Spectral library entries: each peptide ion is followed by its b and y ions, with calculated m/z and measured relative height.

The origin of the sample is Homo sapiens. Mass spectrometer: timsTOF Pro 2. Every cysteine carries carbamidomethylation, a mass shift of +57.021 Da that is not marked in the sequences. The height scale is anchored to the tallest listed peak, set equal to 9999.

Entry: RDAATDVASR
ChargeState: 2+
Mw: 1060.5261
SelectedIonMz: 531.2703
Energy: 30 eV
masses: [262.151, 432.257, 515.257, 630.284, 648.331, 719.368, 729.353, 790.405, 800.390, 905.432]
heights: [4348, 3217, 9652, 6259, 5566, 9999, 4174, 5302, 4870, 3303]
ann: ["y2", "y4", "b5", "b6", "y6", "y7", "b7", "y8", "b8", "y9"]

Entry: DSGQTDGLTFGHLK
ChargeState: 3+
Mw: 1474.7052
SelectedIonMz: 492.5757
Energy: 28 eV
masses: [388.146, 397.256, 454.277, 494.267, 544.790, 601.346, 604.221, 702.393, 815.477, 872.499, 987.526, 1088.573]
heights: [9999, 4960, 6044, 6513, 4572, 1705, 4650, 6664, 5502, 4187, 4340, 4187]
ann: ["b4", "y3", "y4", "y9++", "y10++", "y5", "b6", "y6", "y7", "y8", "y9", "y10"]

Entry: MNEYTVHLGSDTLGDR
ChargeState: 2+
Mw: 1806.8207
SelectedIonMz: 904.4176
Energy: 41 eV
masses: [375.133, 460.251, 538.197, 561.299, 738.313, 763.358, 820.380, 875.372, 933.464, 988.456, 1045.477, 1070.522, 1169.591, 1270.639]
heights: [9999, 5844, 8539, 7192, 5732, 6293, 9887, 7978, 7304, 9213, 1461, 7192, 6967, 5283]
ann: ["b3", "y4", "b4", "y5", "b6", "y7", "y8", "b7", "y9", "b8", "b9", "y10", "y11", "y12"]

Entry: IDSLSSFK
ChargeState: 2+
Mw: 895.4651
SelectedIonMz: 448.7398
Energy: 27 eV
masses: [294.181, 381.213, 468.245, 581.329, 668.361, 783.388]
heights: [2445, 2915, 1285, 1723, 3794, 9999]
ann: ["y2", "y3", "y4", "y5", "y6", "y7"]

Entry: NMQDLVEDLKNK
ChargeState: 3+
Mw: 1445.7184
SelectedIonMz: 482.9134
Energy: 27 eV
masses: [261.156, 373.706, 389.251, 423.240, 489.176, 502.335, 537.295, 601.325, 617.362, 666.845, 746.404, 830.371, 845.473, 958.557, 1073.584]
heights: [5043, 7729, 3950, 9496, 1008, 9159, 9999, 4118, 3696, 9579, 2101, 5712, 5463, 4453, 1092]
ann: ["y2", "y6++", "y3", "y7++", "b4", "y4", "y9++", "y10++", "y5", "y11++", "y6", "b7", "y7", "y8", "y9"]

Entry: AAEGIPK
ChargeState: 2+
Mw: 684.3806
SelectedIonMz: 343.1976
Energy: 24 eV
masses: [244.166, 357.250, 414.271, 543.314, 614.351]
heights: [3681, 5053, 9999, 4560, 2802]
ann: ["y2", "y3", "y4", "y5", "y6"]

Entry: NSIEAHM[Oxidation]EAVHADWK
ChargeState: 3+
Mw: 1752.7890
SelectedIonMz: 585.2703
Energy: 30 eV
masses: [315.166, 328.661, 333.192, 400.174, 448.219, 515.246, 519.256, 618.277, 620.282, 652.305, 655.801, 656.315, 711.309, 720.322, 755.383, 776.864, 820.380, 826.421, 955.463, 999.420, 1098.488, 1102.499, 1239.557]
heights: [9999, 6869, 8852, 4733, 4733, 6259, 5341, 6791, 6108, 4885, 4733, 5419, 7939, 4809, 4350, 7480, 4733, 1069, 4350, 4733, 1832, 7021, 3894]
ann: ["b3", "y5++", "y2", "b7++", "y3", "b5", "y4", "b11++", "y10++", "b6", "y11++", "y5", "b13++", "y12++", "y6", "y13++", "y14++", "y7", "y8", "b9", "b10", "y9", "y10"]

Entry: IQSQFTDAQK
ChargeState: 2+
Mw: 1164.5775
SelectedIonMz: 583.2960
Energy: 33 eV
masses: [242.150, 275.171, 329.182, 346.208, 457.241, 461.235, 562.283, 604.309, 709.352, 820.384, 837.410, 891.421, 924.442, 1052.501]
heights: [677, 1193, 1680, 2141, 1979, 4797, 5825, 2763, 7558, 3061, 3278, 1463, 9999, 4362]
ann: ["b2", "y2", "b3", "y3", "b4", "y4", "y5", "b5", "y6", "b7", "y7", "b8", "y8", "y9"]

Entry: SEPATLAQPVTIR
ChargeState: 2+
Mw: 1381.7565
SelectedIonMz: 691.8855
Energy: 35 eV
masses: [217.082, 288.203, 314.135, 385.172, 389.251, 486.219, 585.372, 599.304, 670.341, 713.430, 784.468, 798.399, 895.452, 897.552, 998.599, 1069.636, 1095.568, 1166.689]
heights: [3872, 5703, 3532, 3235, 3361, 1999, 9999, 2680, 1149, 6254, 6850, 1787, 1830, 2766, 2639, 3745, 893, 2807]
ann: ["b2", "y2", "b3", "b4", "y3", "b5", "y5", "b6", "b7", "y6", "y7", "b8", "b9", "y8", "y9", "y10", "b11", "y11"]

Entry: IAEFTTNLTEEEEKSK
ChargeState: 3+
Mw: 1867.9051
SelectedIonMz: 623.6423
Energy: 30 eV
masses: [314.171, 491.282, 546.775, 603.796, 620.325, 654.320, 704.844, 749.368, 778.378, 842.899, 878.410, 878.418, 890.462, 979.458, 1092.542, 1206.585, 1408.680]
heights: [4126, 3491, 5341, 3122, 1269, 3862, 5610, 3598, 5712, 9999, 4973, 4655, 2856, 582, 2328, 635, 582]
ann: ["b3", "y4", "y9++", "y10++", "y5", "y11++", "y12++", "y6", "y13++", "y14++", "y7", "y15++", "b8", "y8", "y9", "y10", "y12"]

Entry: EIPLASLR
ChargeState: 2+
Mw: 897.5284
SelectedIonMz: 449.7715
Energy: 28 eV
masses: [243.134, 288.203, 375.235, 446.272, 559.356, 656.409]
heights: [1804, 1880, 601, 2856, 5312, 9999]
ann: ["b2", "y2", "y3", "y4", "y5", "y6"]

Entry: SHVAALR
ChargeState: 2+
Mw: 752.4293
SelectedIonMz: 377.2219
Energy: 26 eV
masses: [225.098, 359.240, 430.277, 529.346, 666.405]
heights: [792, 396, 754, 9999, 843]
ann: ["b2", "y3", "y4", "y5", "y6"]

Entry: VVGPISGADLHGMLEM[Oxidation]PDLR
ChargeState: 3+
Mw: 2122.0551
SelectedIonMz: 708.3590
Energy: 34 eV
masses: [288.203, 353.218, 403.230, 466.302, 500.283, 607.786, 610.356, 647.318, 664.328, 757.361, 776.361, 785.871, 829.387, 885.929, 889.445, 934.456, 962.966, 1012.501, 1020.485, 1077.507, 1214.566, 1327.650]
heights: [8334, 4465, 2917, 2558, 3989, 6664, 2678, 5654, 5537, 2202, 4226, 9999, 8271, 4582, 3034, 4760, 7143, 2619, 1488, 3452, 655, 595]
ann: ["y2", "b4", "y3", "b5", "y4", "y10++", "b7", "y5", "y11++", "y13++", "y6", "y14++", "y15++", "y16++", "y7", "y17++", "y18++", "y19++", "y8", "y9", "y10", "y11"]

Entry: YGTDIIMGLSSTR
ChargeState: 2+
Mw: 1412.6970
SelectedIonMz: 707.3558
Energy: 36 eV
masses: [322.140, 363.199, 437.167, 450.231, 550.251, 563.315, 620.336, 663.335, 751.377, 794.375, 864.461, 964.481, 977.545, 1092.572, 1193.620, 1250.641]
heights: [2739, 6484, 7533, 1141, 2785, 3379, 9999, 2420, 9955, 2420, 6620, 1506, 5112, 2785, 3562, 3059]
ann: ["b3", "y3", "b4", "y4", "b5", "y5", "y6", "b6", "y7", "b7", "y8", "b9", "y9", "y10", "y11", "y12"]